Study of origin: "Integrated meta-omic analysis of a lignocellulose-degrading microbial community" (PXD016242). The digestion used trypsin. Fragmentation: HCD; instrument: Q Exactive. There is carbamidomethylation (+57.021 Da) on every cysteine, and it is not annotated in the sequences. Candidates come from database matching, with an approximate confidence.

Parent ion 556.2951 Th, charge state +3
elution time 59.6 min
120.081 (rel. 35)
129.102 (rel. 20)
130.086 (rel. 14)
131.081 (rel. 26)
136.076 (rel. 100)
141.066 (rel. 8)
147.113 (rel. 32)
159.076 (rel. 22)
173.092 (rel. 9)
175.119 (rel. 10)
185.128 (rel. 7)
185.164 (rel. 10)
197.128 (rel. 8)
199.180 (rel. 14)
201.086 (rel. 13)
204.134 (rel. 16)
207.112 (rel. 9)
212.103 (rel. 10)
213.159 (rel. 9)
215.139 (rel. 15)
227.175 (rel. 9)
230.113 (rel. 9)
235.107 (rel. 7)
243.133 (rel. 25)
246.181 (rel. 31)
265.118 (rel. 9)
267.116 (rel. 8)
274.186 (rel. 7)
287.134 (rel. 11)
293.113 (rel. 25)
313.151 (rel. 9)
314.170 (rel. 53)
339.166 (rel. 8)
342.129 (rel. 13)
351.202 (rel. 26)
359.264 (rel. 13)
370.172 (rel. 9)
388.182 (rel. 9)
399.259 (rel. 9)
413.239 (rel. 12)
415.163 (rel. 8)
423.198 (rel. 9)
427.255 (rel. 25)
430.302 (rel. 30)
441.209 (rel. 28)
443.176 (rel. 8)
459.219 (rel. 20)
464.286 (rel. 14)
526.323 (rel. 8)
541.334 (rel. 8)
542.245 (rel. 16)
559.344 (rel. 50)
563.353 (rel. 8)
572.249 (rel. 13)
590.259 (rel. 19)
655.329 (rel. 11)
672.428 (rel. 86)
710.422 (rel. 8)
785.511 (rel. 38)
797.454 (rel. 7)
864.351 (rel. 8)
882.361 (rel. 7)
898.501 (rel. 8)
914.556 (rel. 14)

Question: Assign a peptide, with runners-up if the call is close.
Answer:
1) SAQTAMYEILEALVK | very high, 99%

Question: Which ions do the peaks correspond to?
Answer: 136.076 [imm Y], 672.428 [y6], 314.170 [internal LEA], 559.344 [y5], 785.511 [y7], 147.113 [y1], 246.181 [y2], 430.302 [y4], 441.209 [b5-H2O], 131.081 [a2], 427.255 [internal ILEA], 243.133 [internal EI], 293.113 [internal YE], 159.076 [b2], 129.102 [y1-H2O], 459.219 [b5], 590.259 [b6], 215.139 [internal EI-CO], 130.086 [y1-NH3], 914.556 [y8], 199.180 [internal IL-CO], 359.264 [y3], 572.249 [b6-H2O], 201.086 [internal EA], 413.239 [internal EALV], 287.134 [b3], 212.103 [internal QT-H2O], 185.164 [internal LV-CO], 370.172 [b4-H2O], 173.092 [internal TA], 227.175 [internal IL], 265.118 [internal YE-CO], 213.159 [internal LV], 388.182 [b4], 230.113 [internal QT], 864.351 [b8-H2O], 541.334 [y5-H2O], 141.066 [b2-H2O], 185.128 [internal AL], 882.361 [b8]

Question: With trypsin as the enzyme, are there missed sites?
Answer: The peptide contains none.